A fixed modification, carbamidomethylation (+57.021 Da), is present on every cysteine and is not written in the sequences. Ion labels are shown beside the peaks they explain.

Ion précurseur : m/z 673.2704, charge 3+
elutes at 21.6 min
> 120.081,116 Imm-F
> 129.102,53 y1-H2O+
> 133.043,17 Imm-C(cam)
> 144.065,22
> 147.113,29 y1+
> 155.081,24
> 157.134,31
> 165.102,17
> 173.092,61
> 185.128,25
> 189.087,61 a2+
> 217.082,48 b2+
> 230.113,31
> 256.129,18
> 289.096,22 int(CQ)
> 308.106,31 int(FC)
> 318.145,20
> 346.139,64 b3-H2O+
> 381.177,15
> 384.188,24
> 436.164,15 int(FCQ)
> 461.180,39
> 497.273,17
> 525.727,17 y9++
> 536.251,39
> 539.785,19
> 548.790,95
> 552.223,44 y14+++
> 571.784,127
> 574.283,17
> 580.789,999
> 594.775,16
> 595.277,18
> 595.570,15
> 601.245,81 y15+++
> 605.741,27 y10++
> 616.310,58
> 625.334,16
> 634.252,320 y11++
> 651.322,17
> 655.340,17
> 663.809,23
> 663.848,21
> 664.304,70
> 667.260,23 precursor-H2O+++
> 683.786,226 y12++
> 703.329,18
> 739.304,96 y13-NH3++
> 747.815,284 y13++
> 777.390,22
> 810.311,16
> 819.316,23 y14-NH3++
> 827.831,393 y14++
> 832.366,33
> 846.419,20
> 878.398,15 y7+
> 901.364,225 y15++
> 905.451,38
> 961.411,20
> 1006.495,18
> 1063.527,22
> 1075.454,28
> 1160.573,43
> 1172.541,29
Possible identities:
* DTFCQVGCGDRCPSCAK [99%]
Modified residues: only the fixed ones
Formula: C78H124N26O29S4
Monoisotopic mass: 2016.7910 Da
Precursor mass error: -0.8 ppm
Matched intensity: 50%
Measured neutral mass: 2016.789 Da
Stretches of unproven order: D1-T2, G9-D10, R11-A16

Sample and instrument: Experimental condition: run type: standard. The data were collected using HCD fragmentation. These are synthetic peptides, not a digest.